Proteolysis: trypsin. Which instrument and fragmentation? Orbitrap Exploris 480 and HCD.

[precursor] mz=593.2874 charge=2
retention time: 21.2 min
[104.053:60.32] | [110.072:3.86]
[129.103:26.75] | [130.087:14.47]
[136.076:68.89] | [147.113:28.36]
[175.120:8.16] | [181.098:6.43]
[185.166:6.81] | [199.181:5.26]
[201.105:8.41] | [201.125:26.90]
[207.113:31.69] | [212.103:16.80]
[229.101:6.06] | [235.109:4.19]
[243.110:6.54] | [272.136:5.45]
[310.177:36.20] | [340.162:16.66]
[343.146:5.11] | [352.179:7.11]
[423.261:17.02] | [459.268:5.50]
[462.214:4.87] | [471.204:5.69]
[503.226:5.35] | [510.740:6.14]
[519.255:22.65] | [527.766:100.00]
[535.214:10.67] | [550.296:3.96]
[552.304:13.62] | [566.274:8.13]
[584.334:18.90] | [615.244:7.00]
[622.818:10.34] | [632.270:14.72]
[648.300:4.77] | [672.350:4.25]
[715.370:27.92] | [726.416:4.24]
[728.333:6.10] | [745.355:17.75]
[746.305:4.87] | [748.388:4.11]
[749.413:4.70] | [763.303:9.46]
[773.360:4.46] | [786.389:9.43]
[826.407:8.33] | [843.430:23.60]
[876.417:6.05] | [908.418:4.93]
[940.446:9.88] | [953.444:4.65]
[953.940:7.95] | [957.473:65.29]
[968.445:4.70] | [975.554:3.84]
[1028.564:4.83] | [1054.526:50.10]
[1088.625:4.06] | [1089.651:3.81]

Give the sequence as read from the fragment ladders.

Charge 2+ and m/z 593.2874 put the neutral mass of the precursor at 1184.560 Da.

y series, read from the C-terminus, beginning at water plus a proton (19.018):
y1 147.113: +128.095 = K
y2 310.177: +163.064 = Y
y3 423.261: +113.084 = L/I
y4 552.304: +129.043 = E
y5 715.370: +163.066 = Y
y6 843.430: +128.060 = Q
y7 957.473: +114.043 = N
y8 1054.526: +97.053 = P
Going from the last y ion to the whole peptide (MH+): 131.04 = M

Stepping through the b ions from the N-terminus, beginning from a proton (1.007):
b2 229.101: +228.094 = a gap consistent with D + L/I, or E + V, or M + P, or N + N
b3 343.146: +114.045 = N
b4 471.204: +128.058 = Q
b6 763.303: +292.099 = a gap consistent with E + Y
Mass difference, last b ion to MH+ minus H2O: 404.25 = a gap, not read here

Result: MPNQYEIYK, 1184.554 Da (calculated). Telling L from I takes more than these masses.

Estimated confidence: 0.99
Fragment ions: {"104.053": "Imm-M", "129.103": "y1-H2O", "130.087": "y1-NH3", "136.076": "Imm-Y", "147.113": "y1", "201.105": "a2", "212.103": "int. PN", "229.101": "b2", "243.110": "int. NQ", "310.177": "y2", "340.162": "int. PNQ", "343.146": "b3", "423.261": "y3", "471.204": "b4", "503.226": "int. PNQY", "519.255": "y8-NH3(2+)", "527.766": "y8(2+)", "535.214": "int. NQYE", "552.304": "y4", "632.270": "int. PNQYE", "715.370": "y5", "745.355": "int. PNQYEI", "763.303": "b6", "826.407": "y6-NH3", "843.430": "y6", "940.446": "y7-NH3", "957.473": "y7", "1054.526": "y8"}